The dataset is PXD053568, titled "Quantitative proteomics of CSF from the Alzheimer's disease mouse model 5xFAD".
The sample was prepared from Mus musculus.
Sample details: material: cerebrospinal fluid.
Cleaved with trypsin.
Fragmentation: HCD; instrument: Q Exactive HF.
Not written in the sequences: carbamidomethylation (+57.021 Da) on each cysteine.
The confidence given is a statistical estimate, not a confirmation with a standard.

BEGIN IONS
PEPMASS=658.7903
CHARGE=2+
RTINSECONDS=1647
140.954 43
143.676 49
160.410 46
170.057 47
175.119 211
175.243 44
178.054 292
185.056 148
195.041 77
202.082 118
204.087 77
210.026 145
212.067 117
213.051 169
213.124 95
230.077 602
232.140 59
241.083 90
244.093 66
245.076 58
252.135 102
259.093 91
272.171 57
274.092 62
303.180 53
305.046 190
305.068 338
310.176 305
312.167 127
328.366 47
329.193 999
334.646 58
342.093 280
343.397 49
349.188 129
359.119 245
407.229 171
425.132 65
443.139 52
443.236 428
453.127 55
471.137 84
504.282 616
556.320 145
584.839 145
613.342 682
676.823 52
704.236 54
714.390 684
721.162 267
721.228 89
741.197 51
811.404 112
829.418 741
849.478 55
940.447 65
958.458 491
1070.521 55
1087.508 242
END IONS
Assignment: DNEEDTGLNPGR
Probability: 99%
Formula: C51H81N17O24 | Error: +1.5 ppm | Bonds covered: 10 of 11 | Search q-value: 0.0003
What each peak is:
mz,ion
175.119,y1
232.140,y2
329.193,y3
443.236,y4
556.320,y5
613.342,y6
714.390,y7
829.418,y8
958.458,y9
1087.508,y10
230.077,b2
359.119,b3
704.236,b6
312.167,y3-NH3
349.188,y7-NH3^2
811.404,y8-H2O
940.447,y9-H2O
212.067,b2-H2O
213.051,b2-NH3
342.093,b3-NH3
471.137,b4-NH3
202.082,a2
241.083,int EE-H2O
244.093,int NE
245.076,int ED
259.093,int EE